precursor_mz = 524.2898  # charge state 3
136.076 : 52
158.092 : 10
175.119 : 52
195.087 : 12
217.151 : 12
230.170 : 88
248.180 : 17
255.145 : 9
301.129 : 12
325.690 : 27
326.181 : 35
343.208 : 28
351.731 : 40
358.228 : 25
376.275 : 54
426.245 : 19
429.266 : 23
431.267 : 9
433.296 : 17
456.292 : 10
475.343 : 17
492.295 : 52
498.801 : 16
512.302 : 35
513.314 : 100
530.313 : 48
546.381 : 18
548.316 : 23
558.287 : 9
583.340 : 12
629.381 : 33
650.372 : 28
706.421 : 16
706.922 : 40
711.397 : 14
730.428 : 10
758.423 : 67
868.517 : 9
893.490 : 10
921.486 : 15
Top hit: [TMT6plex]-QATVEYHGLPAR (prob. 0.99)
Modified residues: a TMT 6/10/11-plex tag on the N-terminus
Elemental formula: C67[13C]4H112N19[15N]O20
Precursor mass error: +0.6 ppm
Matched intensity: 65%
Bond coverage: 10 of 11
Peptide ends: one end was not made by the enzyme
Assigned peaks:
136.076 : 52 = immonium Y
158.092 : 10 = y1-NH3
175.119 : 52 = y1
195.087 : 12 = HG internal
217.151 : 12 = n/a
230.170 : 88 = tag ion
248.180 : 17 = n/a
255.145 : 9 = n/a
301.129 : 12 = YH internal
325.690 : 27 = y6++
326.181 : 35 = y3-NH3
343.208 : 28 = y3
351.731 : 40 = n/a
358.228 : 25 = b1
376.275 : 54 = n/a
426.245 : 19 = n/a
429.266 : 23 = b2
431.267 : 9 = n/a
433.296 : 17 = n/a
456.292 : 10 = y4
475.343 : 17 = n/a
492.295 : 52 = n/a
498.801 : 16 = n/a
512.302 : 35 = b3-H2O
513.314 : 100 = y5
530.313 : 48 = b3
546.381 : 18 = n/a
548.316 : 23 = n/a
558.287 : 9 = b8++
583.340 : 12 = n/a
629.381 : 33 = b4
650.372 : 28 = y6
706.421 : 16 = n/a
706.922 : 40 = n/a
711.397 : 14 = n/a
730.428 : 10 = a5
758.423 : 67 = b5
868.517 : 9 = n/a
893.490 : 10 = a6
921.486 : 15 = b6

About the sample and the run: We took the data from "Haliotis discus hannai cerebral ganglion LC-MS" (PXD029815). organism=Haliotis discus hannai. The sample: run type: fraction series; material: cerebral ganglion; time of day: 00:00 (group D) and 12:00 (group L) mixed in TMT set. Proteins were subjected to digestion with trypsin. Note that the data were acquired on LTQ FT with HCD fragmentation.